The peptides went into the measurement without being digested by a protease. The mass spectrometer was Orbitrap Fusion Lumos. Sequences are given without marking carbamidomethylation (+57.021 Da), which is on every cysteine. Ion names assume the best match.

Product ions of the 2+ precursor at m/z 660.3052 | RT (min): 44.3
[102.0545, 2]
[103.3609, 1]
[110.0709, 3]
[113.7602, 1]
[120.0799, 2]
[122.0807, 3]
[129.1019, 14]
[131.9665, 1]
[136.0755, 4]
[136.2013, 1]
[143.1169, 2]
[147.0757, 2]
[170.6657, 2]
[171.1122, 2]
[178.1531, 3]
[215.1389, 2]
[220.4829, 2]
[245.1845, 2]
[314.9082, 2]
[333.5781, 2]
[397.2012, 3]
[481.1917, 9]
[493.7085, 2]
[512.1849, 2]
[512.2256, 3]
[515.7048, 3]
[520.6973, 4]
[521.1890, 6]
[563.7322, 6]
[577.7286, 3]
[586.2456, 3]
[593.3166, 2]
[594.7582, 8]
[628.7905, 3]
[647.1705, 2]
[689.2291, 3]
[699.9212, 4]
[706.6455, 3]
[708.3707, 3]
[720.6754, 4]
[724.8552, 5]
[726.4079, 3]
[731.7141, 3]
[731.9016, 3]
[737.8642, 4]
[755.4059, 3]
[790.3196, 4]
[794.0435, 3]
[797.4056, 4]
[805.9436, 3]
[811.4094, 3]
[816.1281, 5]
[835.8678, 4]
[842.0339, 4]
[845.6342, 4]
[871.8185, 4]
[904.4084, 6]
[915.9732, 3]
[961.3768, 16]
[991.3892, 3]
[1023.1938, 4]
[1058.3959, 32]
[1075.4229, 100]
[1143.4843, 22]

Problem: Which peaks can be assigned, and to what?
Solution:
y2	245.18
b3	397.20
b4	512.23
b6	790.32
b8	961.38
b8(2+)	481.19
b9	1075.42
b10(2+)	594.76
b9-17	1058.40
b10-17(2+)	586.25
imm H	110.07
imm Y	136.08

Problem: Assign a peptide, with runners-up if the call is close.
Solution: KMHDYDGNNLL (very strong, 99%)

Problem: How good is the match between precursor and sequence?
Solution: Expected m/z 660.3061; deviation -1.3 ppm.

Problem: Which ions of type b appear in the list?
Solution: b3, b4, b6, b8, b9 and b10.